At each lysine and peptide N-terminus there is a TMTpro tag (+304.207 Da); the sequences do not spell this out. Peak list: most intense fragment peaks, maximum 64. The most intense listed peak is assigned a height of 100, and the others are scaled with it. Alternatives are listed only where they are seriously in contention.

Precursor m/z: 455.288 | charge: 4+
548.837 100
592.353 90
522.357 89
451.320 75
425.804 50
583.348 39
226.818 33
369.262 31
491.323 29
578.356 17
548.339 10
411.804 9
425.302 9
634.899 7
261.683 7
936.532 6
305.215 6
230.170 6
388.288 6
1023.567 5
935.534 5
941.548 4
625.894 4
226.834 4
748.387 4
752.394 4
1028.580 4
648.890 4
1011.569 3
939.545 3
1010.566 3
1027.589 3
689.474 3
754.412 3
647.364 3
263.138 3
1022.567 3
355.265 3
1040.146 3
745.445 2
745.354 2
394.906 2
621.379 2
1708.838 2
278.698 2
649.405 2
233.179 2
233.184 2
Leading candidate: KLMDSIAK
Probability correct: 99%
Alternative assignments: -
Calculated mass: 1817.1266 Da; Intensity explained: 73%; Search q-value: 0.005; Order not fixed by the main ion series: none
What each peak is:
mz,ion
261.683,y2++
305.215,cleaved tag
369.262,b1++
425.804,b2++
451.320,y1
491.323,b3++
522.357,y2
548.837,b4++
583.348,b5-H2O++
592.353,b5++
648.890,b6++

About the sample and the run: Digestion: trypsin. The measurements were made on Orbitrap Fusion Lumos.